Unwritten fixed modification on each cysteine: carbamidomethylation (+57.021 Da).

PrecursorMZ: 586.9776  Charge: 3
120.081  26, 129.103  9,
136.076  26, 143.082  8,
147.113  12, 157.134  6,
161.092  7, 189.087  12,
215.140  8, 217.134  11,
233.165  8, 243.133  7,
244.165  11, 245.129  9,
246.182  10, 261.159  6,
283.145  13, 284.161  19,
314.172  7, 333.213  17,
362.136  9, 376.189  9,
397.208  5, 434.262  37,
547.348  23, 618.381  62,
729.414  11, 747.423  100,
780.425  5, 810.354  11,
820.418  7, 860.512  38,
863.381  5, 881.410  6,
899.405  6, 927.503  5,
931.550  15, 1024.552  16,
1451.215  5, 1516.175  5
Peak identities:
imm(F): 120.08
y1-H2O: 129.10
imm(Y): 136.08
y1: 147.11
a2: 161.09
b2: 189.09
int. TL: 215.14
int. LF-CO: 233.17
int. IE: 243.13
y2: 246.18
int. LF: 261.16
b3-H2O: 284.16
int. AIE: 314.17
y3: 333.21
int. LFD: 376.19
y4: 434.26
y5: 547.35
y6: 618.38
y7-H2O: 729.41
y7: 747.42
y8: 860.51
b8-H2O: 881.41
b8: 899.41
y9: 931.55
Peptide: STLFDYTAIEALTSVK
Chance of being right: 99%
Alternative assignments: none found
Calculated monoisotopic mass: 1757.9087 Da; Explained intensity: 79%; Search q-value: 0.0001; Source protein: Inorganic anion exchanger, inorganic anion antiporter (PF3D7_1471200, Q8IKC7); Position in protein: 561-576; Protein's organism: Plasmodium falciparum

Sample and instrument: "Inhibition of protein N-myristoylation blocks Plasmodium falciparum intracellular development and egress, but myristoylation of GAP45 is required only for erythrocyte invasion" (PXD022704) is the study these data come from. Sample species: Plasmodium falciparum 3D7. The study tests how inhibiting N-myristoyltransferase with IMP-1002 during schizogony affects protein myristoylation in synchronized blood-stage Plasmodium falciparum. Parasites were metabolically labelled with the myristic acid analogue YnMyr for 11 hours (34 to 45 hours post-invasion) in the presence of IMP-1002 or DMSO. Labelled proteins were click-tagged, enriched on neutravidin and quantified label-free, with 3 biological replicates each injected 3 times. The sample: strain: 3D7; material: schizont-stage parasites (saponin-lysed infected erythrocytes); treatment: vehicle (DMSO); time: 11 hours labelling, 34 to 45 hours post-invasion; medium: RPMI 1640 with Albumax II; extract: YnMyr-labelled proteins, neutravidin enriched. Proteolytic enzyme: trypsin. Measurements were performed with Q Exactive as the instrument.